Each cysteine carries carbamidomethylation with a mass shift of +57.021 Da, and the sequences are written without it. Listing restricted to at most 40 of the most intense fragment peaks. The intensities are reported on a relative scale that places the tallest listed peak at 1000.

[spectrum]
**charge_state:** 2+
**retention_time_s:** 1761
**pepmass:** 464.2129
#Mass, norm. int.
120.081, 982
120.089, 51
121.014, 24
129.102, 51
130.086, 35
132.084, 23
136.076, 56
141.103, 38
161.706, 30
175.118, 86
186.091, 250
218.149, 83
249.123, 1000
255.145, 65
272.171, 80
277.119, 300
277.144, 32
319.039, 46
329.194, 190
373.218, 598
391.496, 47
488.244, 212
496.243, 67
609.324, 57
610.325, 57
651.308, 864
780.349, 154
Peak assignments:
* 120.081 = imm. F
* 136.076 = imm. Y
* 175.118 = y1
* 249.123 = a2
* 255.145 = y2-NH3
* 272.171 = y2
* 277.119 = b2
* 373.218 = y3
* 488.244 = y4
* 651.308 = y5
* 780.349 = y6
Matches:
1) FEYDTPR 99%
Molecular formula: C42H58N10O14
Calculated mass: 926.4134 Da
Bonds covered: 6 of 6
Residues whose order the peaks leave open: none

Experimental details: The origin of the sample is Homo sapiens. Fragmentation | HCD.